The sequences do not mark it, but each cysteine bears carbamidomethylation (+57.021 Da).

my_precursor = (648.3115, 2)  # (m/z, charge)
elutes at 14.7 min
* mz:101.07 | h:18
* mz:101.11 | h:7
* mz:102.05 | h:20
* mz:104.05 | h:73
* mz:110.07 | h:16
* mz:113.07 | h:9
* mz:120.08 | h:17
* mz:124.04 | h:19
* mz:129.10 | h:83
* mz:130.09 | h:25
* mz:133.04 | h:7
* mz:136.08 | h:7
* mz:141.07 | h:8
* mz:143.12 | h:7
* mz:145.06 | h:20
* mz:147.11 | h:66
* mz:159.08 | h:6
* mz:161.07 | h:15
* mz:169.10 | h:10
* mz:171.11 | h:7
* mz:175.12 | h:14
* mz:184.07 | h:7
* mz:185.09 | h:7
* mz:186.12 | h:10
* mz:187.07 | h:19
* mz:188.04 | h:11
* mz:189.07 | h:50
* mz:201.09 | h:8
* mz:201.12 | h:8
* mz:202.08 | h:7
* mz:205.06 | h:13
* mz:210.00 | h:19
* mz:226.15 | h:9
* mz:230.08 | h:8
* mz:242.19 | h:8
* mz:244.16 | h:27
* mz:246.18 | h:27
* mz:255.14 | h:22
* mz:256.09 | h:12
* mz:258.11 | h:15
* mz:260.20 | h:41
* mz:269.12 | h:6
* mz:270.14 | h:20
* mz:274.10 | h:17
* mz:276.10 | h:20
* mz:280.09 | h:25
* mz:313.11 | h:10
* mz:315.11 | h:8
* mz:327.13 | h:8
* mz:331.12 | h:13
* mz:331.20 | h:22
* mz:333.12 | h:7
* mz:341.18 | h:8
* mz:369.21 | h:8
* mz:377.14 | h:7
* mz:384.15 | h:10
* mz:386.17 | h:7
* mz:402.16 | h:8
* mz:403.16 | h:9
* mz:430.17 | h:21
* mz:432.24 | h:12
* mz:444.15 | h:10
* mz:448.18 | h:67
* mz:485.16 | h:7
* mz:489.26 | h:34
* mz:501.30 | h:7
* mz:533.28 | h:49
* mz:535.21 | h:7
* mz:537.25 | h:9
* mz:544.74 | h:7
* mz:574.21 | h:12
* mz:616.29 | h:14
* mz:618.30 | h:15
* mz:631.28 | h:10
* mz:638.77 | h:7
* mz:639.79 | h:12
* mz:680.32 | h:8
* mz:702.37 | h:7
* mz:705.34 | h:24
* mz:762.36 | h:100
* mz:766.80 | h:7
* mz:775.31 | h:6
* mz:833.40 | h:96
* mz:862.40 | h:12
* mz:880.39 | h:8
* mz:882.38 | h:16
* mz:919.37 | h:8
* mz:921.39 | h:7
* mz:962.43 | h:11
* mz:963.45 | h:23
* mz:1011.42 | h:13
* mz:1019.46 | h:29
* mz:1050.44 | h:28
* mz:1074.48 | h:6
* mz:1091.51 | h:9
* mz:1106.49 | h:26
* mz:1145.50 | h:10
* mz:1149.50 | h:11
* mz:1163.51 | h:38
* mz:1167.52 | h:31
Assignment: KGVESDMSSEVK (confidence 99%)
Calculated mass: 1294.6075 Da | Backbone bonds with an ion: 8 of 11 | Precursor neutral mass: 1294.608 Da | Peptide ends: one end was not made by the enzyme
Identified fragments: 147.11 is y1 | 246.18 is y2 | 680.32 is y6 | 882.38 is y8 | 1011.42 is y9 | 1167.52 is y11 | 186.12 is b2 | 616.29 is b6 | 921.39 is b9 | 1050.44 is b10 | 1149.50 is b11 | 129.10 is y1-H2O | 130.09 is y1-NH3 | 169.10 is b2-NH3 | 101.11 is a1 | 639.79 is p-NH3++ | 102.05 is imm. E | 104.05 is imm. M

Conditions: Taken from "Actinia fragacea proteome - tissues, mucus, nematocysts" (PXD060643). Source organism: Actinia fragacea. Recorded for this sample: extract: SDT buffer protein extract, trypsin digest. The protease here was trypsin. Instrument used: Q Exactive HF.